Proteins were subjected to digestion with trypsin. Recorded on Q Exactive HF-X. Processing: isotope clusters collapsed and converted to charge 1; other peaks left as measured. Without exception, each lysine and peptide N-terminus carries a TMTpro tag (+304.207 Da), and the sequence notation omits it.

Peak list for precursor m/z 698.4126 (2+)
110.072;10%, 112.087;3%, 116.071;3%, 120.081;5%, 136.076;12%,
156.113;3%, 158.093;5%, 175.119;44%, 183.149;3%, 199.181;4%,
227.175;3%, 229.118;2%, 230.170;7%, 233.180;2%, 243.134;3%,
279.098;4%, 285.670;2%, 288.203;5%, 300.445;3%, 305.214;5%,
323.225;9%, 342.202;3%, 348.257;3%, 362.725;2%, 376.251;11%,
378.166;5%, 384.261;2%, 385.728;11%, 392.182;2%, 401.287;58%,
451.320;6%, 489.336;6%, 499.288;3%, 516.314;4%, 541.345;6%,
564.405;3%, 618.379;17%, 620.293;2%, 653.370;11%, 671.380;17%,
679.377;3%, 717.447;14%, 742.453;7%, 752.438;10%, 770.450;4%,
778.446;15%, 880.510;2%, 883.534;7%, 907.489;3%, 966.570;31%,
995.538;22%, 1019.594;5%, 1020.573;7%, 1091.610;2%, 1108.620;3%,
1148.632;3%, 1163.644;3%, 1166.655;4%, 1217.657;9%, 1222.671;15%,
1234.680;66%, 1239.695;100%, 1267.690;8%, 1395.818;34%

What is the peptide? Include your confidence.
* ALEVYDLIR | 0.99

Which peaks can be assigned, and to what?
mz,ion
175.119,y1
288.203,y2
401.287,y3
516.314,y4
679.377,y5
778.446,y6
907.489,y7
1020.573,y8
376.251,b1
489.336,b2
618.379,b3
717.447,b4
880.510,b5
995.538,b6
1108.620,b7
158.093,y1-NH3
384.261,y3-NH3
499.288,y4-NH3
348.257,a1
1395.818,p
342.202,internal LEV
378.166,internal VYD
392.182,internal EVY
112.087,imm(R-NH3)
136.076,imm(Y)
305.214,tag ion